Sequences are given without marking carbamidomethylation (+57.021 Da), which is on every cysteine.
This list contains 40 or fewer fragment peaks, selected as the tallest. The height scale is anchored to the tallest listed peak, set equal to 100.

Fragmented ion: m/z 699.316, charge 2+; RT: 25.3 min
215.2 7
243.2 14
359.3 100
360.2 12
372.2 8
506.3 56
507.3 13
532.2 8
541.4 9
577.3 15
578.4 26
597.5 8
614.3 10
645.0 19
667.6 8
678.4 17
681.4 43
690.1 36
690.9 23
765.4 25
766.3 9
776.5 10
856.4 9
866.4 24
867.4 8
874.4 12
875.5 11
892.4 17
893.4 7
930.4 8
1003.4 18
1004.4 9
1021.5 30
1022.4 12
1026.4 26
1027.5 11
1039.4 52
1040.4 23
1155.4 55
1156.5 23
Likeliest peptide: LEECTSTAFPDK
Match probability: 99%
Modified residues: only the fixed ones
Molecular formula: C59H92N14O23S
Theoretical neutral mass: 1396.6180 Da
Intensity explained: 78%
Cleavages seen: 8 of 11
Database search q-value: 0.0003
Neutral mass: 1396.617 Da
Cleavage: one end was not made by the enzyme
Order not fixed by the main ion series: L1-E2, P10-K12
Annotated peaks:
| m/z | ion |
|---|---|
| 215.2 | a2 |
| 243.2 | b2 |
| 359.3 | y3 |
| 360.2 | y3 isotope |
| 372.2 | b3 |
| 506.3 | y4 |
| 507.3 | y4 isotope |
| 532.2 | b4 |
| 577.3 | y5 |
| 578.4 | y10^2+ |
| 678.4 | y6 |
| 690.1 | prec-H2O^2+ |
| 765.4 | y7 |
| 766.3 | y7 isotope |
| 866.4 | y8 |
| 867.4 | y8 isotope |
| 874.4 | b8-H2O |
| 892.4 | b8 |
| 893.4 | b8 isotope |
| 1021.5 | b9-H2O |
| 1022.4 | b9-H2O isotope |
| 1026.4 | y9 |
| 1027.5 | y9 isotope |
| 1039.4 | b9 |
| 1040.4 | b9 isotope |
| 1155.4 | y10 |
| 1156.5 | y10 isotope |

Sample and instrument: Conditions of this sample: run type: standard; material: synthetic tryptic peptide pool. These are CID spectra acquired on Orbitrap Fusion ETD. Expect fragment mass errors of up to 0.5 m/z. These are synthetic peptides, not a digest.